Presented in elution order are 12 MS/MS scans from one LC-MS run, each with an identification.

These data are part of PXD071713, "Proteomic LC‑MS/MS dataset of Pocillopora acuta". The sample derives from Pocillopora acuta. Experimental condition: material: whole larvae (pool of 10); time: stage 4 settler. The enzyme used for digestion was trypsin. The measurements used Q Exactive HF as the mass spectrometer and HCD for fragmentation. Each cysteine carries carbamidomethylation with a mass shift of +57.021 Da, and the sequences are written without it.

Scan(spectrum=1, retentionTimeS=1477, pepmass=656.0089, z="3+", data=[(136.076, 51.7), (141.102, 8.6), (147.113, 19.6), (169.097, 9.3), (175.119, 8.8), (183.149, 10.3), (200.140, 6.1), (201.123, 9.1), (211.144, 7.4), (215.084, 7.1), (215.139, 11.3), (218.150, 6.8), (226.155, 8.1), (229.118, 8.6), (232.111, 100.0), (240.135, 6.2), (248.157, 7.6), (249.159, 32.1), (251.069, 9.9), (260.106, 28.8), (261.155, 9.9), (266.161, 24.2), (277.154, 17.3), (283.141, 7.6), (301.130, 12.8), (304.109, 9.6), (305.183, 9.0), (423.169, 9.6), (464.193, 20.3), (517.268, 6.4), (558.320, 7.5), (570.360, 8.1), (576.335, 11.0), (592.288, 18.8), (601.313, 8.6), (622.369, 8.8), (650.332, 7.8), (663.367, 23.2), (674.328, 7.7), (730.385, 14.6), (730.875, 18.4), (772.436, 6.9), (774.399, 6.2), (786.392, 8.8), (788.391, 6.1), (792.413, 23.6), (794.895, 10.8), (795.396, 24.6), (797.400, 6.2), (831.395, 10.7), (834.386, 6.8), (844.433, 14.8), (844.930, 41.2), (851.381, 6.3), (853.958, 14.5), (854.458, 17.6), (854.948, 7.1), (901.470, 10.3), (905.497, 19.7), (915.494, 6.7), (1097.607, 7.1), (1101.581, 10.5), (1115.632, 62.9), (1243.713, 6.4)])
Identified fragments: [(136.08, "Imm-Y"), (147.11, "y1"), (183.15, "int(PL-CO)"), (201.12, "y4-NH3 2+"), (211.14, "int(PL)"), (215.14, "int(TL)"), (226.16, "int(KP)"), (232.11, "a2"), (248.16, "y2"), (260.11, "b2"), (266.16, "int(HK)"), (301.13, "int(YH)"), (305.18, "y3"), (423.17, "b3"), (464.19, "int(YYH)"), (558.32, "y11 2+"), (576.34, "y6"), (592.29, "int(YYHK)"), (622.37, "y12 2+"), (650.33, "precursor-NH3 3+"), (663.37, "y7"), (772.44, "y14 2+"), (774.40, "y8-H2O"), (792.41, "y8"), (851.38, "b6"), (853.96, "y15 2+"), (854.46, "y15 2+ 13C"), (905.50, "y9"), (1097.61, "y11-H2O"), (1115.63, "y11"), (1243.71, "y12")]
Best candidate: CVYYHKPLLESGTLGTK 99%

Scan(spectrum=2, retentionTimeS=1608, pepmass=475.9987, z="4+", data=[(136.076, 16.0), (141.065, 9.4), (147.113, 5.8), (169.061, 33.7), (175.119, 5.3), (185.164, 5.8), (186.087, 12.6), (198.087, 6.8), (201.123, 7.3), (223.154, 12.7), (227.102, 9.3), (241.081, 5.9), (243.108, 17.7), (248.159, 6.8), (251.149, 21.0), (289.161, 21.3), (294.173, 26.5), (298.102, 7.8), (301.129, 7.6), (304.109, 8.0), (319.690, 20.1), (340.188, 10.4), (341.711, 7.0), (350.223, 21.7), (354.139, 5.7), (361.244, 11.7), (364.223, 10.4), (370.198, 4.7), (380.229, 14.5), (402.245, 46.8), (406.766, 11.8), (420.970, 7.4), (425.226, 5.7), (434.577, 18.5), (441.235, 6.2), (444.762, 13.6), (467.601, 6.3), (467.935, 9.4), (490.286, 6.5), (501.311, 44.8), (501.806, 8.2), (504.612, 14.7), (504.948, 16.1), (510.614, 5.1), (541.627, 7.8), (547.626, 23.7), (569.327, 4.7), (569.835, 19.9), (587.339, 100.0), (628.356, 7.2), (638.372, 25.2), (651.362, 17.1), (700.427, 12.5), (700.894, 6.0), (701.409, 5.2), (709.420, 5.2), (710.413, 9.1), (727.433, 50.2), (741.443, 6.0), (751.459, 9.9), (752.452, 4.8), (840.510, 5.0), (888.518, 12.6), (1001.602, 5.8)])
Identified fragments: [(136.08, "Imm-Y"), (169.06, "b2-H2O"), (175.12, "y1"), (243.11, "int(GGQ)"), (289.16, "y3"), (319.69, "y6 2+"), (354.14, "b4-H2O"), (380.23, "y10 3+"), (402.25, "y4"), (434.58, "y11 3+"), (444.76, "y8 2+"), (467.60, "y12 3+"), (467.94, "y12 3+ 13C"), (501.31, "y5"), (510.61, "y13 3+"), (569.84, "y10 2+"), (638.37, "y6"), (651.36, "y11 2+"), (700.89, "y12 2+"), (751.46, "y7"), (888.52, "y8"), (1001.60, "y9")]
Best candidate: EGGQEVYHLHIHVLGGR 99%
Likely co-fragmented peptide: KKLEEVIPELTK, 3+, precursor 476.29. Ions: y1 147.11, y2 248.16, y3 361.24, y4 490.29, y5 587.34, y6 700.43, b6 727.43

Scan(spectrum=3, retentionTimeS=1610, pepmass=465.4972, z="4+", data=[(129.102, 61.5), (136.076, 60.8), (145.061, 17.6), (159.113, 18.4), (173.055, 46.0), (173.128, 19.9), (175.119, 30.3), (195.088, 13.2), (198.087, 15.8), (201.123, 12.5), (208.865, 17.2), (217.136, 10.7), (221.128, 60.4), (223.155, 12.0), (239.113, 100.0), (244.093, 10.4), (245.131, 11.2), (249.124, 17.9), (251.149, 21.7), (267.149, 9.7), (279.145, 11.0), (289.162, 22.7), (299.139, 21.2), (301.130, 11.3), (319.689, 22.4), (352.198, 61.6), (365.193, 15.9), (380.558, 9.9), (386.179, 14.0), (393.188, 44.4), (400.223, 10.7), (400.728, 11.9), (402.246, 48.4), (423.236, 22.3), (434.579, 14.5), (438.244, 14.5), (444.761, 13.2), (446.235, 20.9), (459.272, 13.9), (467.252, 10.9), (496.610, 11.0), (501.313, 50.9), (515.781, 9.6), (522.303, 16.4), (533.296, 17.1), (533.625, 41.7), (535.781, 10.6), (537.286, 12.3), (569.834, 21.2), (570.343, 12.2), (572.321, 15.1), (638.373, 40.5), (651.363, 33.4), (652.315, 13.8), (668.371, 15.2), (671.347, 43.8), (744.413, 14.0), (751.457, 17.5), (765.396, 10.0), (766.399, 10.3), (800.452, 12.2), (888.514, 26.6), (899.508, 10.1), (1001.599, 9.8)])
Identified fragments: [(136.08, "Imm-Y"), (145.06, "a2"), (173.06, "b2"), (175.12, "y1"), (244.09, "b3"), (289.16, "y3"), (319.69, "y6 2+"), (402.25, "y4"), (434.58, "y11 3+"), (444.76, "y8 2+"), (496.61, "y13 3+"), (501.31, "y5"), (569.83, "y10 2+"), (638.37, "y6"), (651.36, "y11 2+"), (744.41, "y13 2+"), (751.46, "y7"), (888.51, "y8"), (1001.60, "y9")]
Best candidate: DGAQSVYHLHIHVIGGR 99%

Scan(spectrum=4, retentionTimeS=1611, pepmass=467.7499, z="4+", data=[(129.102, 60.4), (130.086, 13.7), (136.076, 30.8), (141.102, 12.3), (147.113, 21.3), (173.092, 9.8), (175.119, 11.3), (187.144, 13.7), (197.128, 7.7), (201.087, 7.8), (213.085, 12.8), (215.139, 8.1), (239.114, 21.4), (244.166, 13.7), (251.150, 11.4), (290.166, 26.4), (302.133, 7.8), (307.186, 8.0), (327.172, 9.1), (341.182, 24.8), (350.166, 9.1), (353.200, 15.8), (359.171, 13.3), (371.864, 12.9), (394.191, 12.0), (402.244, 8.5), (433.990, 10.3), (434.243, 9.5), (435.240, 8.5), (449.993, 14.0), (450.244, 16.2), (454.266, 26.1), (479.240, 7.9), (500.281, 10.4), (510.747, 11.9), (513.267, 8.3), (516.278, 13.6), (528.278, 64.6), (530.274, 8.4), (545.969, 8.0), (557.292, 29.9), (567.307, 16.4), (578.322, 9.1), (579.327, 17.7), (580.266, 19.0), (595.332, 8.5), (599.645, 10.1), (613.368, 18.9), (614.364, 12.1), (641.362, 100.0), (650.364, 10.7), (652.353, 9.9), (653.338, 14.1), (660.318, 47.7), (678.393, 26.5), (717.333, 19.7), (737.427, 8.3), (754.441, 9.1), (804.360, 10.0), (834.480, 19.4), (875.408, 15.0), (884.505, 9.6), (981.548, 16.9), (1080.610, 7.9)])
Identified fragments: [(129.10, "y1-H2O"), (130.09, "y1-NH3"), (141.10, "a2"), (147.11, "y1"), (327.17, "y6-CH4SO 2+"), (350.17, "y6-H2O 2+"), (359.17, "y6 2+"), (449.99, "y16 4+"), (450.24, "y16 4+ 13C"), (510.75, "y9 2+"), (516.28, "y5-CH4SO"), (567.31, "y15 3+"), (580.27, "y5"), (599.65, "y16 3+"), (650.36, "b6"), (653.34, "y6-CH4SO"), (717.33, "y6")]
Best candidate: APIRPDVVGFVHTNM[Oxidation]AK 90%

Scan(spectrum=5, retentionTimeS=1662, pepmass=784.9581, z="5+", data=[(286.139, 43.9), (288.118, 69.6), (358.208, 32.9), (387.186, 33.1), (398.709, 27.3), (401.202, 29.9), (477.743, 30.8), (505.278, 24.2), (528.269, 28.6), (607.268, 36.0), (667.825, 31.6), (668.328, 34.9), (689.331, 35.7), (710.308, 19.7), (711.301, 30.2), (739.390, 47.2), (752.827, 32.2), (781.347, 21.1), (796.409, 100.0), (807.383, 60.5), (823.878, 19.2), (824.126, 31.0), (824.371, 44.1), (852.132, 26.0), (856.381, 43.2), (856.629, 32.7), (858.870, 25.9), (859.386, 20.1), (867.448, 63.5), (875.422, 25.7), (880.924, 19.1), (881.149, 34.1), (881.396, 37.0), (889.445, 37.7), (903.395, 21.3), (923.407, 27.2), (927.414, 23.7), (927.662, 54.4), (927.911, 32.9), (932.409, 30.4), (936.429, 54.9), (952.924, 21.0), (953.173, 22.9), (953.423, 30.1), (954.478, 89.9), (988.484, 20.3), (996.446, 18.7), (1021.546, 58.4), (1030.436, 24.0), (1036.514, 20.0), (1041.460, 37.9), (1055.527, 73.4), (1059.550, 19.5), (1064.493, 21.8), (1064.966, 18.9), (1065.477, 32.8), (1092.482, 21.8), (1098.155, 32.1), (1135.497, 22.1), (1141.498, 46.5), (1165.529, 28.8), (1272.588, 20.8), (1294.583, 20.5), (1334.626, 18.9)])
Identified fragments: [(286.14, "int(GEV)"), (288.12, "int(TGE)"), (358.21, "y3"), (387.19, "int(TGEV)"), (398.71, "y7 2+"), (401.20, "b4"), (477.74, "y9 2+"), (505.28, "y4"), (528.27, "y10 2+"), (668.33, "b7-H2O"), (710.31, "y20 3+"), (739.39, "y6"), (796.41, "y7"), (858.87, "y17 2+"), (867.45, "y8"), (923.41, "y18-H2O 2+"), (932.41, "y18 2+"), (954.48, "y9"), (996.45, "y19 2+"), (1041.46, "y29 3+"), (1055.53, "y10"), (1064.97, "y20 2+"), (1065.48, "y20 2+ 13C"), (1098.16, "y31 3+"), (1272.59, "y12"), (1334.63, "b13-H2O")]
Best candidate: ITGEVEGLTEGEHGFHVHQFGDGTNGCTSAGPHFNPK 90%

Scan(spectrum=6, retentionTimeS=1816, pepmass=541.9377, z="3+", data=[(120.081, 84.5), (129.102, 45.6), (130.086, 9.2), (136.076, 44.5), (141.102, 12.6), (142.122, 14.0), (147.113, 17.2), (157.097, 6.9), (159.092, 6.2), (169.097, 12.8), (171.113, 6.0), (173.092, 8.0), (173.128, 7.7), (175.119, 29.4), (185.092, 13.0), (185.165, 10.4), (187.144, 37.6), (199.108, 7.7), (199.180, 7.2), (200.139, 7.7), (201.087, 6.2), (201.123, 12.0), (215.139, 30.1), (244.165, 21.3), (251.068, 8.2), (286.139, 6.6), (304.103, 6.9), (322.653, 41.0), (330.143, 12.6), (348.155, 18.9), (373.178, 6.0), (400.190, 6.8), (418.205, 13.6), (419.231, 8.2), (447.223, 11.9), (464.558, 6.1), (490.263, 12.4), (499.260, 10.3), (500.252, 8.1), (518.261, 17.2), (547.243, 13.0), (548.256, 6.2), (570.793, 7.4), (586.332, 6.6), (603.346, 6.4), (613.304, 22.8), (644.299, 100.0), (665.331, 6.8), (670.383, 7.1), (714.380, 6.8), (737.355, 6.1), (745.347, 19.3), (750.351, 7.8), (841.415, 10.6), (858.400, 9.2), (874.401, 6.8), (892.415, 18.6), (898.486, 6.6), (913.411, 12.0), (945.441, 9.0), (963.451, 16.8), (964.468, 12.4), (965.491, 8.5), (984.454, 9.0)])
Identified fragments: [(120.08, "Imm-F"), (136.08, "Imm-Y"), (157.10, "int(PS-CO)"), (171.11, "int(VA)"), (175.12, "y1"), (185.09, "int(PS)"), (187.14, "a2"), (199.11, "int(TP)"), (215.14, "b2"), (286.14, "int(TPS)"), (322.65, "y5 2+"), (330.14, "int(PSY-H2O)"), (348.16, "int(PSY)"), (373.18, "y6 2+"), (400.19, "y3-H2O"), (418.21, "y3"), (419.23, "int(VAFT)"), (447.22, "int(PSYV)"), (518.26, "int(PSYVA)"), (547.24, "y4"), (644.30, "y5"), (665.33, "int(PSYVAF)"), (714.38, "b7-H2O"), (745.35, "y6"), (874.40, "y7-H2O"), (892.42, "y7"), (945.44, "y8-H2O"), (963.45, "y8")]
Best candidate: ITPSYVAFTPENER 99%

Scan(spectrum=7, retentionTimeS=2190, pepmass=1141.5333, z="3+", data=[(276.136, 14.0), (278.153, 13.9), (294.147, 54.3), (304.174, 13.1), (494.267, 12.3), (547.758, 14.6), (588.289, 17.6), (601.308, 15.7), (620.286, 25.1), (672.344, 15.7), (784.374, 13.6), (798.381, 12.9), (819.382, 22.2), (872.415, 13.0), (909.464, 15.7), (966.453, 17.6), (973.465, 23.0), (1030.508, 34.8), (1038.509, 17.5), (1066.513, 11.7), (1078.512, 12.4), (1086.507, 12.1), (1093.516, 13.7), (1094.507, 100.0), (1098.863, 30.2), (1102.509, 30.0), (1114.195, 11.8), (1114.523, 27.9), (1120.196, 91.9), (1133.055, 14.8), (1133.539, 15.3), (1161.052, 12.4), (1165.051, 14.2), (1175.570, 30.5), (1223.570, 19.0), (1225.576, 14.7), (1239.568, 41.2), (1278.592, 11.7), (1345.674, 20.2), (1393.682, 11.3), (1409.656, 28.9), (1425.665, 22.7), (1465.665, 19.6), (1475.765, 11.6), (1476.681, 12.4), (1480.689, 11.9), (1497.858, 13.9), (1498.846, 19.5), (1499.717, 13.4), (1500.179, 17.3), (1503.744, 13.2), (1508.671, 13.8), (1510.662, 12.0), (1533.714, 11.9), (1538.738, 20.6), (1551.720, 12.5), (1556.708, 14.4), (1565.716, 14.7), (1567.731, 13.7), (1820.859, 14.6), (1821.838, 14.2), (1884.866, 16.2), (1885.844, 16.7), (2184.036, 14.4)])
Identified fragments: [(276.14, "y2-H2O"), (294.15, "y2"), (304.17, "b2"), (494.27, "y4"), (547.76, "b9 2+"), (588.29, "y10-CH4SO 2+"), (601.31, "b5"), (620.29, "y10 2+"), (672.34, "b6"), (784.37, "y14 2+"), (798.38, "b14 2+"), (819.38, "b7"), (872.42, "y7"), (909.46, "y8-CH4SO"), (966.45, "b8"), (973.47, "y8"), (1030.51, "b9-CH4SO"), (1038.51, "y9-CH4SO"), (1066.51, "a9"), (1094.51, "b9"), (1102.51, "y9"), (1120.20, "precursor-CH4SO 3+"), (1161.05, "b21 2+"), (1165.05, "y21 2+"), (1175.57, "y10-CH4SO"), (1225.58, "b22 2+"), (1239.57, "y10"), (1278.59, "b11"), (1345.67, "y12-CH4SO"), (1409.66, "y12"), (1425.67, "b12"), (1480.69, "y13"), (1500.18, "b27-NH3 2+"), (1503.74, "y14-CH4SO"), (1508.67, "b27 2+"), (1538.74, "b13"), (1551.72, "y28-NH3 2+"), (1556.71, "b28-NH3 2+"), (1567.73, "y14"), (1884.87, "y17"), (2184.04, "b20")]
Best candidate: FRAPEAM[Oxidation]FQPSFLGMESAGIHETTYNSIM[Oxidation]K 99%

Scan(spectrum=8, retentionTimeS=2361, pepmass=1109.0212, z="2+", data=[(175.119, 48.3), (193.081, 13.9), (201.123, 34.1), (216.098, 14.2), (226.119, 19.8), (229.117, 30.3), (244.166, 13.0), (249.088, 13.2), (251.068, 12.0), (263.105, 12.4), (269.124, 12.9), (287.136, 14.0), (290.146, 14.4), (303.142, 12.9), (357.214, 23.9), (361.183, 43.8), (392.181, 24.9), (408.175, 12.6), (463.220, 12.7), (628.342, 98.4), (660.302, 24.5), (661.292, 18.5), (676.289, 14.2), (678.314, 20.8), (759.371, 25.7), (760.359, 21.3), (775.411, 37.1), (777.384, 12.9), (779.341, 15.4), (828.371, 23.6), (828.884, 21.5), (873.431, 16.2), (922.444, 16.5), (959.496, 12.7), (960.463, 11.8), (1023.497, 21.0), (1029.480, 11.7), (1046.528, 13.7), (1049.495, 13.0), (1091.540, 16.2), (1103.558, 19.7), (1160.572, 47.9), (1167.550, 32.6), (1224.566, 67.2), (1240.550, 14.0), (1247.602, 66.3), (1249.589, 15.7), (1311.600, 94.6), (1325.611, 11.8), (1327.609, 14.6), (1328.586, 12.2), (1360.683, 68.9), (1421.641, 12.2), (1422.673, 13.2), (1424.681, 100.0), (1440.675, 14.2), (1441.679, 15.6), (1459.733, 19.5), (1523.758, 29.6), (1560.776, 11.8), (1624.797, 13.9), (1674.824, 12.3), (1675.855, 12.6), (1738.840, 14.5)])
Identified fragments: [(175.12, "y1"), (201.12, "a2"), (229.12, "b2"), (269.12, "int(ANT-H2O)"), (287.14, "int(ANT)"), (290.15, "y2"), (357.21, "int(VLSG)"), (392.18, "b3"), (463.22, "b4"), (660.30, "b6-H2O"), (661.29, "b6-NH3"), (678.31, "b6"), (759.37, "b7-H2O"), (760.36, "b7-NH3"), (777.38, "b7"), (873.43, "b8-NH3"), (959.50, "b9-H2O"), (960.46, "b9-NH3"), (1091.54, "b11"), (1160.57, "b12-H2O"), (1240.55, "y12"), (1327.61, "y13"), (1422.67, "y14-H2O"), (1440.68, "y14"), (1441.68, "y14 13C")]
Best candidate: DLYANTVLSGGSTMYPGISDR 90%

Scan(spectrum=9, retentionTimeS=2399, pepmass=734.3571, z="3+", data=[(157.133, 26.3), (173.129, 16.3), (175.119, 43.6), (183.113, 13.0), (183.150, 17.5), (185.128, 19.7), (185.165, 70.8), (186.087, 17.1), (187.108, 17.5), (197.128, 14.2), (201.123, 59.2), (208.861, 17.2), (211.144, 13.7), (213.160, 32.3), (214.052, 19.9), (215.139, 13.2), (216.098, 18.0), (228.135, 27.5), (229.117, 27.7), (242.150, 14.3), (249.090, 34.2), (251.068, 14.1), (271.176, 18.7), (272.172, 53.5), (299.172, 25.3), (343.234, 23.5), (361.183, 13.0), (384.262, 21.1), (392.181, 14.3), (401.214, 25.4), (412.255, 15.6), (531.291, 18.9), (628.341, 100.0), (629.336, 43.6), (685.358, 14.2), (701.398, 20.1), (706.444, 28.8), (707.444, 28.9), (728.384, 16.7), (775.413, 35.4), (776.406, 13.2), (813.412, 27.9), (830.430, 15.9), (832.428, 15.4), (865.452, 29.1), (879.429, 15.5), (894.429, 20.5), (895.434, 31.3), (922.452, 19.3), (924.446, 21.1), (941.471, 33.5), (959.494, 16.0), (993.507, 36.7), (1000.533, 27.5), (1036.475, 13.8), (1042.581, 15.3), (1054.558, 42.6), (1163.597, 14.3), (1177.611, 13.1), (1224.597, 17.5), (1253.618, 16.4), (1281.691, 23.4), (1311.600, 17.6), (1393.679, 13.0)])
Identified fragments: [(175.12, "y1"), (201.12, "a2"), (229.12, "b2"), (242.15, "int(GIA)"), (361.18, "y3"), (392.18, "b3"), (531.29, "y5"), (628.34, "y6"), (775.41, "y7"), (922.45, "y8"), (959.49, "b9-H2O"), (1311.60, "y13")]
Best candidate: DLYANTVLSGGSTM[Oxidation]FPGIADR 90%

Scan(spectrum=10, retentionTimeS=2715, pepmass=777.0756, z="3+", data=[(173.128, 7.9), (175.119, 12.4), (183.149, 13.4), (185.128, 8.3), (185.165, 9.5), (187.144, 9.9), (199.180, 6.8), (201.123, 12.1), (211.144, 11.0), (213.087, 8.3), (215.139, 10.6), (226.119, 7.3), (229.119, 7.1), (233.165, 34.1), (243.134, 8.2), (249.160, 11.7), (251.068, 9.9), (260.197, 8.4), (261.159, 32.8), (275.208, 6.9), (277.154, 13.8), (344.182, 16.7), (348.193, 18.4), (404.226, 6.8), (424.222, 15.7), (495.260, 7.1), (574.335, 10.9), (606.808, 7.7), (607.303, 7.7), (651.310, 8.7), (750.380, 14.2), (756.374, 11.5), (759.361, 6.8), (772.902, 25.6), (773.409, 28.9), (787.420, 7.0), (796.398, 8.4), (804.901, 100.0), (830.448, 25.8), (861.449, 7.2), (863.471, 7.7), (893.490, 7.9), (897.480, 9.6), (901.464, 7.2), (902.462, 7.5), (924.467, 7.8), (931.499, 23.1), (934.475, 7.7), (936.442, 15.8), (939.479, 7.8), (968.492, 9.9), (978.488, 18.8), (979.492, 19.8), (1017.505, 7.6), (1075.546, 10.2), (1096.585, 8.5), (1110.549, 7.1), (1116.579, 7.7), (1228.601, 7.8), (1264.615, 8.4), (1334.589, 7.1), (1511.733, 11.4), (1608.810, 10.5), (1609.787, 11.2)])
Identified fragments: [(233.17, "a2"), (261.16, "b2"), (275.21, "y2"), (348.19, "int(YLA)"), (424.22, "b3"), (495.26, "int(FYLA)"), (756.37, "y13 2+"), (772.90, "y14-CH4SO 2+"), (773.41, "y14-CH4SO 2+ 13C"), (796.40, "y14-NH3 2+"), (804.90, "y14 2+"), (861.45, "y15 2+"), (934.48, "y8"), (1228.60, "y10"), (1511.73, "y13"), (1608.81, "y14")]
Best candidate: LFYLALPPSVFM[Oxidation]DTSENIKK 90%

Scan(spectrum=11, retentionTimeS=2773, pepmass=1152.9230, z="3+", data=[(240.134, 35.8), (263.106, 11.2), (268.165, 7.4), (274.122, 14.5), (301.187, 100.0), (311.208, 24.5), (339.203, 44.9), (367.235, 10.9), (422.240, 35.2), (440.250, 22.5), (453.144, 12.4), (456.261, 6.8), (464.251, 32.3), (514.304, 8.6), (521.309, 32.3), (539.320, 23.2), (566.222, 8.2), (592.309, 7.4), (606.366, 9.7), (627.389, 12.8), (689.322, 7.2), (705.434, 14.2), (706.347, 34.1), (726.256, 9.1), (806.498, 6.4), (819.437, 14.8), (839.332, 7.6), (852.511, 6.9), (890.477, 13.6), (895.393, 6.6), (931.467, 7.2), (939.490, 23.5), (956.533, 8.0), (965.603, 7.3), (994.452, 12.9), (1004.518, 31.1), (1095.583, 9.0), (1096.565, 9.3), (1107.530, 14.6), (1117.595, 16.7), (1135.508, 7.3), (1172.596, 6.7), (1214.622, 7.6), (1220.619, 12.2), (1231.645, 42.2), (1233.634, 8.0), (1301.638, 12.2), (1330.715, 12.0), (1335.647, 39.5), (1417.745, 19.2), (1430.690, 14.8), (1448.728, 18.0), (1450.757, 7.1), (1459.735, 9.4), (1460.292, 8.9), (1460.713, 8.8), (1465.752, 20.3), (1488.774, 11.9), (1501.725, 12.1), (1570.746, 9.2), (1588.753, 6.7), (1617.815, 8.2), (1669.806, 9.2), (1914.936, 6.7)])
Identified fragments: [(240.13, "int(PAA)"), (268.17, "int(VPA)"), (301.19, "y3"), (339.20, "int(VPAA)"), (367.24, "int(VPGI)"), (422.24, "b5-H2O"), (440.25, "b5"), (464.25, "y4"), (514.30, "int(PGIVF)"), (521.31, "b6-H2O"), (539.32, "b6"), (592.31, "y5"), (627.39, "int(PGIVFL)"), (689.32, "y6-NH3"), (706.35, "y6"), (819.44, "y7"), (890.48, "y8"), (1004.52, "y9"), (1117.60, "y10"), (1214.62, "y11-NH3"), (1231.65, "y11"), (1330.72, "y12"), (1417.75, "y13"), (1459.74, "y28 2+"), (1488.77, "y14"), (1617.82, "y15")]
Best candidate: TVPAAVPGIVFLSGGQSEEEASVNLNAINQYPGK 90%

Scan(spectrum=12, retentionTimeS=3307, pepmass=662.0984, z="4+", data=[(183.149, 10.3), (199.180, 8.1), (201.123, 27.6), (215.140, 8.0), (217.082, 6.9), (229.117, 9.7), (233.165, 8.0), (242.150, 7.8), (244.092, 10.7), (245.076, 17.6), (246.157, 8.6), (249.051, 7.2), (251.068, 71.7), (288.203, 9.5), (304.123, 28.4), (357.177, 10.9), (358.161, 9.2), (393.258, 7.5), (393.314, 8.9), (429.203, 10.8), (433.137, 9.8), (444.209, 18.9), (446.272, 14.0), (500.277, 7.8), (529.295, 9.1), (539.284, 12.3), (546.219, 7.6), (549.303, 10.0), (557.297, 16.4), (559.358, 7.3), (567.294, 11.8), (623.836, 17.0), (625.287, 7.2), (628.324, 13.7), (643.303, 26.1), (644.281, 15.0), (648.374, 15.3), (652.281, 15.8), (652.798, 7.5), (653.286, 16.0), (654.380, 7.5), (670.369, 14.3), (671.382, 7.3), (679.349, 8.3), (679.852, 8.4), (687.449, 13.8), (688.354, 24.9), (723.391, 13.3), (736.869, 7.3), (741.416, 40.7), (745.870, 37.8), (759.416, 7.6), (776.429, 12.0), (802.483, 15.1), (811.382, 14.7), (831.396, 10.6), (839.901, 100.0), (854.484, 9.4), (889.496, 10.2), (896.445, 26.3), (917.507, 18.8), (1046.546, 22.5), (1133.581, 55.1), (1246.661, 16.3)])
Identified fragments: [(201.12, "b2"), (215.14, "int(LT)"), (217.08, "int(SE)"), (229.12, "int(DI)"), (242.15, "int(LQ)"), (244.09, "int(QD)"), (245.08, "int(DE)"), (246.16, "y2"), (357.18, "int(LQD)"), (358.16, "int(DEL)"), (433.14, "int(GMDE)"), (444.21, "b4"), (446.27, "y4"), (529.30, "a5"), (539.28, "b5-H2O"), (557.30, "b5"), (559.36, "y5"), (567.29, "y10 2+"), (623.84, "y11 2+"), (670.37, "b6"), (679.35, "y12-H2O 2+"), (679.85, "y12-NH3 2+"), (687.45, "y6"), (688.35, "y12 2+"), (736.87, "y13-H2O 2+"), (741.42, "b7"), (745.87, "y13 2+"), (802.48, "y7"), (811.38, "y14 2+"), (831.40, "y15-NH3 2+"), (839.90, "y15 2+"), (896.45, "y16 2+"), (917.51, "y8"), (1046.55, "y9"), (1133.58, "y10"), (1246.66, "y11")]
Best candidate: SLQDIIAILGMDELSEDDKLTVAR 99%